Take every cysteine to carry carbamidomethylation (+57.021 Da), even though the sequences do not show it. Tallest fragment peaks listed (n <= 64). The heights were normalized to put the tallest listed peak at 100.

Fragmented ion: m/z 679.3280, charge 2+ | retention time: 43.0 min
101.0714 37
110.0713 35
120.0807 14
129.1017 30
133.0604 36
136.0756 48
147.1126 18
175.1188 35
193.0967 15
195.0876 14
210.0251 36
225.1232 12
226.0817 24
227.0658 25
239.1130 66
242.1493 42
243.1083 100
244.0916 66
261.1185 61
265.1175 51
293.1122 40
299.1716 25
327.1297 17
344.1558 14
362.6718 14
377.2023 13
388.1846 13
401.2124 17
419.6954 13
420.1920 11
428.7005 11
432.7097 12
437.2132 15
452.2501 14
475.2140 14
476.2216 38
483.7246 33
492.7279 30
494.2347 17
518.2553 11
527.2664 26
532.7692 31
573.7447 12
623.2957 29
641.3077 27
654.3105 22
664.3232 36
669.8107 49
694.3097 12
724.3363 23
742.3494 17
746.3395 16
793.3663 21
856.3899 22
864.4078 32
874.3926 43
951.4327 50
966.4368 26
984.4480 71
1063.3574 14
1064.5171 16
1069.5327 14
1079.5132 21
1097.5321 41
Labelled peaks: 243.1083 y2-H2O, 984.4480 b9, 239.1130 b2, 244.0916 y2-NH3, 261.1185 y2, 242.1493 internal QL, 1097.5321 b10, 476.2216 b5-H2O, 101.0714 immonium Q, 133.0604 y1, 110.0713 immonium H, 483.7246 b9-H2O(2+), 492.7279 b9(2+), 623.2957 b6-H2O, 641.3077 b6, 966.4368 b9-H2O, 724.3363 b7-H2O, 856.3899 b8, 1079.5132 b10-H2O, 494.2347 b5, 742.3494 b7, 120.0807 immonium F, 344.1558 internal TNQ, 362.6718 b7-H2O(2+), 1069.5327 a10, 419.6954 b8-H2O(2+), 428.7005 b8(2+)
Peptide: HTPGTFTNQLQN
Confidence in the match: near certain, 99%
Modifications: none
Elemental formula: C58H88N18O20
Error: -0.6 ppm
Intensity explained: 51%
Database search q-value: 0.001
Organism: Marchantia polymorpha
Precursor neutral mass: 1356.641 Da
Stretches of unproven order: H1-T2, P3-T5

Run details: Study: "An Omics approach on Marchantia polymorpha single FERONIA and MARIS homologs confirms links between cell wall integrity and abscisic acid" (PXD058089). Derived from Marchantia polymorpha. The sample: run type: fraction series; material: thallus with rhizoids; pooled conditions: Tak-1, Tak-2, Mpfer-1, Mpmri-1; extract: strong cation exchange fractionation; fraction: SCX fraction 8. Protein digestion was performed with trypsin. MS/MS on Q Exactive Plus, fragmentation by HCD.